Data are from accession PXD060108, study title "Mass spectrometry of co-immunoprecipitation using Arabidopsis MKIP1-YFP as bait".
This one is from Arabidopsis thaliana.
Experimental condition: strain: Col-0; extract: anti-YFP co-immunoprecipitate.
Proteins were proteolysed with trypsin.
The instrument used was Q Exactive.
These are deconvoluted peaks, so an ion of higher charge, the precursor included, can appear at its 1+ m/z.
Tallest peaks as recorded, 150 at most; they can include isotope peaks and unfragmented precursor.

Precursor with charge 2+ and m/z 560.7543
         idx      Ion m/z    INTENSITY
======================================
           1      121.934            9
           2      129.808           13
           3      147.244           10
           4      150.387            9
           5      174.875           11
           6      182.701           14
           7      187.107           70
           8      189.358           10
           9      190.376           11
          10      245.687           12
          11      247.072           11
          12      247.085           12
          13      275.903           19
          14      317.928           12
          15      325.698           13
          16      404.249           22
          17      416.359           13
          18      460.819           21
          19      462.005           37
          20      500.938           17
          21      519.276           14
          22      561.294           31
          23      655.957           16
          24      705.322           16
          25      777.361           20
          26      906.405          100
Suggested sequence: DVEEEDVGTK [0.90]
Molecular formula: C45H73N11O22
Precursor mass error: +0.8 ppm
Matched intensity: 42%
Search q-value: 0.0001
Residues whose order the peaks leave open: D1-V2, V7-K10
Peak annotations:
187.107	a2+
404.249	y4+
519.276	y5+
777.361	y7+
906.405	y8+